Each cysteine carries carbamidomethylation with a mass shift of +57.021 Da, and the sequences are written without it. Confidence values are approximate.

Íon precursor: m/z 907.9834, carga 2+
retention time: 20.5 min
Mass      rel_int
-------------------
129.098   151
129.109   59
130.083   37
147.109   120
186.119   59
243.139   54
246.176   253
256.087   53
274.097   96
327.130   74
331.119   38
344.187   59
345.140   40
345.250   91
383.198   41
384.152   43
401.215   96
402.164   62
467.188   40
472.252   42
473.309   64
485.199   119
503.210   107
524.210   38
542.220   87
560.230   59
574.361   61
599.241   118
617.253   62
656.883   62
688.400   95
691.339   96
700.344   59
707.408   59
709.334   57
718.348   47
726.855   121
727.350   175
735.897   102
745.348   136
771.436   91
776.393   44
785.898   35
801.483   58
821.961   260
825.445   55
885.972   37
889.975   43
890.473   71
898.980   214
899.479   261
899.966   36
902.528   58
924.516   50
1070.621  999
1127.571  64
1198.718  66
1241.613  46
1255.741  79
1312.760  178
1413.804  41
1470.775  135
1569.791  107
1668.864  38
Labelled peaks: y3 +VVK 345.250; y5 +GA 473.309; y6 +T 574.361; y7 +N 688.400; y8 +L 801.483; y9 +T 902.528; y11 +PA 1070.621; y12 +K 1198.718; y13 +G 1255.741; y14 +G 1312.760; y14^2 656.883; y15 +T 1413.804; y15^2 707.408; y17^2 +AG 771.436; y18^2 +T 821.961; b4 345.140; b5 +G 402.164; b6 +T 503.210; b7 +G 560.230; b8 +G 617.253; b9 +K 745.348; b13 1127.571; b14 +N 1241.613; b16^2 +TG 700.344; b18 +AV 1569.791; b19 +V 1668.864; b4-H2O 327.130; b5-H2O 384.152; b6-H2O 485.199; b7-H2O 542.220; b8-H2O 599.241; b16-H2O^2 691.339; b17-H2O^2 726.855; b18-H2O^2 776.393; parent-H2O^2 898.980; parent-NH3^2 899.479; internal TGGK 344.187; b17-H2O^2 isotope 727.350; parent-NH3^2 isotope 899.966
Rank 1: GDTAGTGGKPATLNTGAVVK [confident]
Mods: none
Chemical formula: C76H131N23O28
Calculated mass: 1813.9534 Da
Precursor error: -0.6 ppm
Bonds covered: 17 of 19
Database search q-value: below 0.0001
Order taken from the database: G1-D2, P10-A11

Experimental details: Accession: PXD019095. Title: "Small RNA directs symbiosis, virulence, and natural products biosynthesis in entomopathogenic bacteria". Sample origin: Photorhabdus laumondii. Cell pellets lysed in deoxycholate buffer, reduced with TCEP, alkylated with chloroacetamide, trypsin digested, desalted on C18 spin columns; nanoLC C18 30 min gradient on Q Exactive Plus, label-free quantification. The digesting enzyme was trypsin.